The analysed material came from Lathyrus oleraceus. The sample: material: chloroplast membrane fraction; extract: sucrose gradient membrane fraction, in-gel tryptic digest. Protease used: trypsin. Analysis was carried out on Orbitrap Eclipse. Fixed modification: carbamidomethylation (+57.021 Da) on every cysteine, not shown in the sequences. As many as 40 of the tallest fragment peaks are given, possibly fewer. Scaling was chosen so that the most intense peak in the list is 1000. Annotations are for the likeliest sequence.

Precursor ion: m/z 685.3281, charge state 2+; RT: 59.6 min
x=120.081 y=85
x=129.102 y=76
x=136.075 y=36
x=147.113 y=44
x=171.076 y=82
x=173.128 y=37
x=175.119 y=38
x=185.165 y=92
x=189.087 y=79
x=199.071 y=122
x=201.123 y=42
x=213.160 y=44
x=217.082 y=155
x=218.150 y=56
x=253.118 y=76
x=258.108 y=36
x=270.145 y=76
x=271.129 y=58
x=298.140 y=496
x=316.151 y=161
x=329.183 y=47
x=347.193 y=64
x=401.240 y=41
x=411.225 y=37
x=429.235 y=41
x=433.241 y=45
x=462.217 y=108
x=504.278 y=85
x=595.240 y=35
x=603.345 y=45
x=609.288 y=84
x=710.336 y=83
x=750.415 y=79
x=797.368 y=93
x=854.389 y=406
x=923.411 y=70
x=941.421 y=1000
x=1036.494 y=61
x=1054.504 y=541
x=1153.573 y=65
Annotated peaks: y1 at 147.113, y2 at 218.150, y3 at 347.193, y4 at 462.217, y5 at 609.288, y6 at 710.336, y7 at 797.368, y8 at 854.389, y9 at 941.421, y10 at 1054.504, y11 at 1153.573, b2 at 217.082, b3 at 316.151, b4 at 429.235, y1-H2O at 129.102, y2-NH3 at 201.123, y3-H2O at 329.183, y9-H2O at 923.411, y10-H2O at 1036.494, b2-H2O at 199.071, b3-H2O at 298.140, b4-H2O at 411.225, a2 at 189.087, a4 at 401.240, internal VL-CO at 185.165, internal VL at 213.160, F immonium at 120.081
Leading candidate: N[Deamidated]TVLSGSTFDEAK (confidence 98%)
Monoisotopic mass: 1368.6409 Da
Matched intensity: 85%
Protein's organism: Pisum sativum
Observed mass: 1368.642 Da